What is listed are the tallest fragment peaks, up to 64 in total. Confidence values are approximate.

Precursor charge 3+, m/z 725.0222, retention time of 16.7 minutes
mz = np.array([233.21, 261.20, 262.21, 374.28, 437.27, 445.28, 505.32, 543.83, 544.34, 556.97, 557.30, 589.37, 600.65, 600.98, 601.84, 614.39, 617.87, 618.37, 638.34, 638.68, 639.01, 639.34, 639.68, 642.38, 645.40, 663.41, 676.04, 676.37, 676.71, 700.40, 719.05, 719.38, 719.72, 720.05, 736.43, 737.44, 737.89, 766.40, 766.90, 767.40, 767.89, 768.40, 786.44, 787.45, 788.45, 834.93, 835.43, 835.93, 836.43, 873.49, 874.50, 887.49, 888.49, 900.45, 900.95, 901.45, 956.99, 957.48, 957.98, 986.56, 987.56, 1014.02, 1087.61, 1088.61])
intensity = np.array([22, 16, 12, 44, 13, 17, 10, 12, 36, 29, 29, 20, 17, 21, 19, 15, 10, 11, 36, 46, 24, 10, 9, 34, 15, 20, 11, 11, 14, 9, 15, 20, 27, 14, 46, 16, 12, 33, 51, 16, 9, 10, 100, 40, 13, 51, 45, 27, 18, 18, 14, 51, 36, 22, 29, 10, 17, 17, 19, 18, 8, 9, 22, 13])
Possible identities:
#1 FLLMHGTGDDNVHFQNSLK 99%
Modified residues: none
Chemical formula: C96H145N27O29S
Monoisotopic mass: 2172.0422 Da
Intensity explained: 35%
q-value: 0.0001
Protein's organism: Saccharomyces cerevisiae
Assignments:
* 834.93 = y15++
* 736.43 = y6
* 374.28 = b3
* 638.34 = y17+++
* 642.38 = b5
* 766.40 = y14++
* 557.30 = y15+++
* 900.45 = y16++
* 233.21 = a2
* 1087.61 = b10
* 589.37 = y5
* 873.49 = y7
* 956.99 = y17++
* 737.44 = y6 13C
* 261.20 = b2
* 614.39 = a5
* 1088.61 = b10 13C
* 437.27 = y7++
* 543.83 = y9++
* 737.89 = y13++
* 676.37 = y18+++ or b18+++
* 505.32 = b4

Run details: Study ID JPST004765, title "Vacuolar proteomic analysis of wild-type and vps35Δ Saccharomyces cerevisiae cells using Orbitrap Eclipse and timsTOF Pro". Sample source (organism): Saccharomyces cerevisiae. Label-free proteomics of vacuoles isolated from wild-type and vps35Δ (retromer-deficient) Saccharomyces cerevisiae BY4741 cells harvested at stationary phase. The aim is to identify retromer cargoes that accumulate on vacuoles when retromer fails and that promote vacuolar membrane curvature linked to lipid droplet degradation. Vacuoles isolated from stationary-phase yeast cells; label-free LC-MS/MS acquired on Orbitrap Eclipse and timsTOF Pro for cross-validation. Conditions of this sample: strain: BY4741; material: isolated vacuoles; genotype: vps35 deletion; time: stationary phase. The digestion used trypsin. Fragment tolerance: 0.5 m/z.